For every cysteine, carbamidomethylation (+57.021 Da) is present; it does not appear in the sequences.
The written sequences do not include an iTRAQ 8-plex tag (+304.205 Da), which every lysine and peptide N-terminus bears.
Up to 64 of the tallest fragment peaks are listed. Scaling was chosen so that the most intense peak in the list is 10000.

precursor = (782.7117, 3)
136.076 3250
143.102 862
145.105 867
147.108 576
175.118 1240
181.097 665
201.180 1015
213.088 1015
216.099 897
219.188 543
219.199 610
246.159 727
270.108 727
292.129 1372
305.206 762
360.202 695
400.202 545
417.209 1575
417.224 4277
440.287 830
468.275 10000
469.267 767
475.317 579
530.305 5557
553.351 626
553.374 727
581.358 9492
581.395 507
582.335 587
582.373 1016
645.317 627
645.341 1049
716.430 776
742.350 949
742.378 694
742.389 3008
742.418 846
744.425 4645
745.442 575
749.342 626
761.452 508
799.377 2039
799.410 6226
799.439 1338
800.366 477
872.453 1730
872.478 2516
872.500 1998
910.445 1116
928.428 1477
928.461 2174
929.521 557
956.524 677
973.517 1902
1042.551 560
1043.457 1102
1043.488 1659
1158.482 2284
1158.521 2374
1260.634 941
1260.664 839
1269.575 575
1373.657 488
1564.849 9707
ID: YIYQTSQDDEGPDLGNAR
Chance of being right: 99%
Modified residues: only the fixed ones; Monoisotopic mass: 2345.1078 Da; Share of listed intensity explained: 63%; Backbone bonds with an ion: 16 of 17; Measured neutral mass: 2345.113 Da
Explained peaks: 136.076 = immonium Y, 175.118 = y1, 213.088 = internal-PD, 216.099 = internal-SQ, 246.159 = y2, 270.108 = internal-GPD, 292.129 = internal-YQ, 360.202 = y3, 400.202 = y8 2+, 417.224 = y4, 440.287 = a1, 468.275 = b1, 530.305 = y5, 553.374 = a2, 581.358 = b2, 645.341 = y6, 716.430 = a3, 742.389 = y7, 744.425 = b3, 799.410 = y8, 872.478 = b4, 910.445 = y9-H2O, 928.461 = y9, 956.524 = b5-NH3, 973.517 = b5, 1042.551 = b6-H2O, 1043.488 = y10, 1158.521 = y11

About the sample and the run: Taxon: Arachis hypogaea. The sample: run type: fraction series; material: shell; extract: high-pH reversed-phase peptide fraction; itraq channels: mixed treatment conditions. The protein sample was treated with trypsin for digestion. The instrument in this experiment was TripleTOF 5600.